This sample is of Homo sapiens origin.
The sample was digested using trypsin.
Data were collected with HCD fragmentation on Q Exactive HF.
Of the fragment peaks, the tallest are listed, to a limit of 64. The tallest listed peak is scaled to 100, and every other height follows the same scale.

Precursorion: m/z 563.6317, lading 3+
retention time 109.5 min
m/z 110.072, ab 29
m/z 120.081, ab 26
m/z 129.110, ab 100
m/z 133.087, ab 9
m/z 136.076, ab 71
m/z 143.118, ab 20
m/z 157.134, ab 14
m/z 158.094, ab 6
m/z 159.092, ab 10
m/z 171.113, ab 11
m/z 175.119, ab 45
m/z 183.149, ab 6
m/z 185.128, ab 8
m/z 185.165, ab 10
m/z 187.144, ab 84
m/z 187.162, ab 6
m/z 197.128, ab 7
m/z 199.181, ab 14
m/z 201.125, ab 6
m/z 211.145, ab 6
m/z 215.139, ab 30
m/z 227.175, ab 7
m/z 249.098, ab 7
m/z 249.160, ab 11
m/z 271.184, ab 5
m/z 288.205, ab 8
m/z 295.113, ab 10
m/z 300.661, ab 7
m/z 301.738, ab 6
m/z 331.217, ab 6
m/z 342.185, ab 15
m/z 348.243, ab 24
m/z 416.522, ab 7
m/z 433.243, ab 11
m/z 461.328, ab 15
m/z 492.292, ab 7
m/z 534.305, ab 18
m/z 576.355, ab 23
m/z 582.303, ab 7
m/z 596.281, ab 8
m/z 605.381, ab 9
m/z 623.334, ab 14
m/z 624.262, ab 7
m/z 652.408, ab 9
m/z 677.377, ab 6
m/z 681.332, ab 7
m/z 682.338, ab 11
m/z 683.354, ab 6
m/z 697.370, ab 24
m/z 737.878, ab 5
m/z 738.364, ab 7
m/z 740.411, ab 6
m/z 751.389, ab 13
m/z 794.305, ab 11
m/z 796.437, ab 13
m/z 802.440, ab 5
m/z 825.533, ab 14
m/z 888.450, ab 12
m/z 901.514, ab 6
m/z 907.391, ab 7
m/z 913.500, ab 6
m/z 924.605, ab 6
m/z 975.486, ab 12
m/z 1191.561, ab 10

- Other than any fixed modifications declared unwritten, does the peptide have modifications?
  No.

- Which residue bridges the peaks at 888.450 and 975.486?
  Gap: 87.036 | Match: serine (S) | Residue mass: 87.032

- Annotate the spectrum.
  175.119 y_1 +R, 492.292 y_4 +GIF, 623.334 y_5 +M, 751.389 y_6 +Q, 888.450 y_7 +H, 975.486 y_8 +S, 1191.561 y_10 +SE, 596.281 y_10++, 681.332 y_12++ +GI, 737.878 y_13++ +L, 215.139 b_2 +TL, 158.094 y_1-NH3, 197.128 b_2-H2O, 187.144 a_2, 110.072 imm. H, 120.081 imm. F

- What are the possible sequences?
  TLLGISESHQMGIFR (confidence 0.99)

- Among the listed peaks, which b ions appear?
  b2.

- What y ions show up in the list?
  y1, y4, y5, y6, y7, y8, y10, y12 and y13.

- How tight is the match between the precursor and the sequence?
  That is an error of +1.0 ppm, since the calculated m/z is 563.6311.

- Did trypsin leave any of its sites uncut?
  Missed cleavages: none.